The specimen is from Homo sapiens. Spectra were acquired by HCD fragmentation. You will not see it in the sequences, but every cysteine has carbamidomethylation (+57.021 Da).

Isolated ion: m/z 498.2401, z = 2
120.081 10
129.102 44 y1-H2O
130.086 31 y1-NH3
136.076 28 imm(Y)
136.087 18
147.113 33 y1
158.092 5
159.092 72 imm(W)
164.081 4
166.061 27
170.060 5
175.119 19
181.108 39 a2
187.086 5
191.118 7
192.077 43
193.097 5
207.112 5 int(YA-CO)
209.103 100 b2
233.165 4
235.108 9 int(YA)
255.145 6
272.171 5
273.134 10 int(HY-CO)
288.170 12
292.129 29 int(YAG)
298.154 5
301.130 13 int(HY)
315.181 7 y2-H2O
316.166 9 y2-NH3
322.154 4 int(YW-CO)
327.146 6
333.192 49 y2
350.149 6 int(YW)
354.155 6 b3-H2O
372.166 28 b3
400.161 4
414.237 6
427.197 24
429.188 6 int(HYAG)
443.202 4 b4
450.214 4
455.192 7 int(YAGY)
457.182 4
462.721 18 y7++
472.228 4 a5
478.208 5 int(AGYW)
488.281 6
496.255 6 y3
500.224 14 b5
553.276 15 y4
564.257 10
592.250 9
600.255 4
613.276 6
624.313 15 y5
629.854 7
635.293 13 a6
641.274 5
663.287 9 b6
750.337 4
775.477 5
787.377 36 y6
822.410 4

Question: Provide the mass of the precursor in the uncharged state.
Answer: Take the m/z, subtract 1.00728, multiply what remains by 2, and you get 994.466 Da.

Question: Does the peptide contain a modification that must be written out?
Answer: No modifications to list.

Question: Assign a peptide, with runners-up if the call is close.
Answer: AHYAGYWK, very strong

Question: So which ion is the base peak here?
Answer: m/z 209.103 corresponds to b2, i.e. the first 2 residues (AH), charge 1+.